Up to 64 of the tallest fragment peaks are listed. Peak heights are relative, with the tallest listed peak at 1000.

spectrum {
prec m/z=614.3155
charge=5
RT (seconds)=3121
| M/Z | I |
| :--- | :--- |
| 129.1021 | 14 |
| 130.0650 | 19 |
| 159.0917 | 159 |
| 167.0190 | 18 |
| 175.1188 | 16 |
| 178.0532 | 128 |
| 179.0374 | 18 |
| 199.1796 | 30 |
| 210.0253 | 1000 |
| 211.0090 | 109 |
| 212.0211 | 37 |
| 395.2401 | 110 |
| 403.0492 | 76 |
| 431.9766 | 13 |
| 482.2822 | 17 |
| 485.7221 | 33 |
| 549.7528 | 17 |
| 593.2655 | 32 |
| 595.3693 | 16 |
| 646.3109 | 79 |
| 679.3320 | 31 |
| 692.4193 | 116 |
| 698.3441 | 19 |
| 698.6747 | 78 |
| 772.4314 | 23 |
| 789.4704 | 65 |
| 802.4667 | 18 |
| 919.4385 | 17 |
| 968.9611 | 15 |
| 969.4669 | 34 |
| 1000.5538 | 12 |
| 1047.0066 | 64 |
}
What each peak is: 175.1188: y1; 482.2822: y4; 595.3693: y5; 692.4193: y6; 789.4704: y7; 395.2401: y7^2; 485.7221: b9^2; 549.7528: b11^2; 593.2655: b12^2; 919.4385: b18^2; 968.9611: b19^2; 646.3109: b19^3; 679.3320: b20^3; 1047.0066: b21^2; 698.3441: b21^3; 159.0917: imm. W
Rank 1: RSAESSSHQGASPPRSSQVVGWPPIGLHR (good)
Formula: C131H207N45O41
Error: -2.8 ppm
Explained intensity: 33%
Backbone bonds with an ion: 12 of 28
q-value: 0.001
Order taken from the database: R1-Q9, G10-A11, P13-Q18, G26-H28

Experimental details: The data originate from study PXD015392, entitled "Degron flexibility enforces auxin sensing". Organism of origin: Arabidopsis thaliana. Digested with trypsin. The instrument used was Q Exactive Plus.